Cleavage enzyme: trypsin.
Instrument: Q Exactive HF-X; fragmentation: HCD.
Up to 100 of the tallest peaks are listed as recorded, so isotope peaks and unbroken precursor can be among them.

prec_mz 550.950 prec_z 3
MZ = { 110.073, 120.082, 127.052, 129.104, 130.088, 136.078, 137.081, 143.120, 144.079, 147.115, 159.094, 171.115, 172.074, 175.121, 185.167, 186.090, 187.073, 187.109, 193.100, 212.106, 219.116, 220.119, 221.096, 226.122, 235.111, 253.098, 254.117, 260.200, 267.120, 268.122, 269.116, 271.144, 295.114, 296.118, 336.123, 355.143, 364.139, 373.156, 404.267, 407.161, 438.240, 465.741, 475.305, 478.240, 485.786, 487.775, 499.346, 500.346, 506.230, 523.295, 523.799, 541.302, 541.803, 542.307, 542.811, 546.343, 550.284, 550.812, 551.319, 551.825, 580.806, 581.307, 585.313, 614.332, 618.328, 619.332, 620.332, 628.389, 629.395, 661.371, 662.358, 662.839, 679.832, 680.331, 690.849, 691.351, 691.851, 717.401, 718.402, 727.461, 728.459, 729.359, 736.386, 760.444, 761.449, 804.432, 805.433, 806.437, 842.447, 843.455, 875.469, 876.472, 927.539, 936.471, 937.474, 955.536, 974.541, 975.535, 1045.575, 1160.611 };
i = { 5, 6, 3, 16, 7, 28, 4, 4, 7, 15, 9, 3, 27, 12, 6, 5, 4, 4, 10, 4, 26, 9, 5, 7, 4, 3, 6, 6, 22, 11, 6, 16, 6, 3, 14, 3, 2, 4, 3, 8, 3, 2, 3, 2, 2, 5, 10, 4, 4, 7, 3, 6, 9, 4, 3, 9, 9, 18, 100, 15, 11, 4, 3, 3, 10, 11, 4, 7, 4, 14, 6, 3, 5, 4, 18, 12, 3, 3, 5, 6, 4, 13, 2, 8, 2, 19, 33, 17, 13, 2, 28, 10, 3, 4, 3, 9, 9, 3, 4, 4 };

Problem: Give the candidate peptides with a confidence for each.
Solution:
1) NGVGYDAVDVDAATKR [99%]

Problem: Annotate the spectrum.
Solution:
175.121 → y(1)
404.267 → y(3)
475.305 → y(4)
546.343 → y(5)
661.371 → y(6)
760.444 → y(7)
875.469 → y(8)
438.240 → y(8)++
974.541 → y(9)
487.775 → y(9)++
1045.575 → y(10)
523.295 → y(10)++
1160.611 → y(11)
580.806 → y(11)++
690.849 → y(13)++
172.074 → b(2)
271.144 → b(3)
254.117 → b(3)-NH3
144.079 → a(2)
336.123 → internal GYD
407.161 → internal GYDA
136.078 → imm Y
137.081 → imm Y M+1
523.799 → y(10)++ M+1
581.307 → y(11)++ M+1
691.351 → y(13)++ M+1
691.851 → y(13)++ M+2
761.449 → y(7) M+1
876.472 → y(8) M+1

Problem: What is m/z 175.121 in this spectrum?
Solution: m/z 175.121, ion y(1), the last residue (R), charge 1+.

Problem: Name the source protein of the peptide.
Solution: Phosphoglycerate dehydrogenase (KII88_07140, A0AB35G0J6, Leuconostoc gelidum), residues 71 to 86 (other genes whose proteins hold it: 2).

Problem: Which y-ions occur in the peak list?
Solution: y1, y3, y4, y5, y6, y7, y8, y9, y10, y11 and y13.

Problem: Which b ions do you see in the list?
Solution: b2 and b3.